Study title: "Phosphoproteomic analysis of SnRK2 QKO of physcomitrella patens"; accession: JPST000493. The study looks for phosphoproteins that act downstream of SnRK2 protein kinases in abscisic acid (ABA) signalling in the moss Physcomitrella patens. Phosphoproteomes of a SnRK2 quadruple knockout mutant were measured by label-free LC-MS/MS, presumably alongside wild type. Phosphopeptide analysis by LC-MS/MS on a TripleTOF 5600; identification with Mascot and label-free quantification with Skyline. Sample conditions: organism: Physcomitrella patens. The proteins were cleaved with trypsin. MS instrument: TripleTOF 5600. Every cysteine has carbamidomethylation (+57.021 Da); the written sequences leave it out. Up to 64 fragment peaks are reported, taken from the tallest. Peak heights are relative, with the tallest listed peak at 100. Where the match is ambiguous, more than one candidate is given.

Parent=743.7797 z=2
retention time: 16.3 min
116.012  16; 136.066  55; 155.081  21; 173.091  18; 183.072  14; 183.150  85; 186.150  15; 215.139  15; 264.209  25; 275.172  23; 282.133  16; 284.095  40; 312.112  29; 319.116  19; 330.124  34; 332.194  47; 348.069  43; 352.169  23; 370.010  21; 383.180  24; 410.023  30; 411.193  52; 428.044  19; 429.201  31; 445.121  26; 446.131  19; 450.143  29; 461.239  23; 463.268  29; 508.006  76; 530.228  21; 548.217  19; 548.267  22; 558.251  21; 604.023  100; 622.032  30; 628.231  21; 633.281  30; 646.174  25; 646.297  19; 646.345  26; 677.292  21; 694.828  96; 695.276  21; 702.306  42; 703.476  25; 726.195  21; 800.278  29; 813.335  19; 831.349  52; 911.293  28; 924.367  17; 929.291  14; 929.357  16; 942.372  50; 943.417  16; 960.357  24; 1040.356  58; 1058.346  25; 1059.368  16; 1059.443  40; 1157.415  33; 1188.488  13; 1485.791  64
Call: EAEVEES[Phospho]GDEGQK
Match confidence: 99%
Elemental formula: C55H88N15O31P; Theoretical neutral mass: 1485.5508 Da; Precursor mass error: -4.0 ppm; Explained intensity: 32%; Observed mass: 1485.545 Da
Marked peaks: y9-H2O (1040.36), y8-H3PO4 (831.35), b4-H2O (411.19), y3 (332.19), y7-H3PO4 (702.31), y10-H3PO4 (1059.44), b3 (330.12), y10 (1157.42), b4 (429.20), y6 (633.28), y7 (800.28), b8 (911.29), y9 (1058.35), y4 (461.24), y2 (275.17), y10-H3PO4++ (530.23), b5 (558.25), b8-H3PO4 (813.34), a2 (173.09), y11-H3PO4 (1188.49)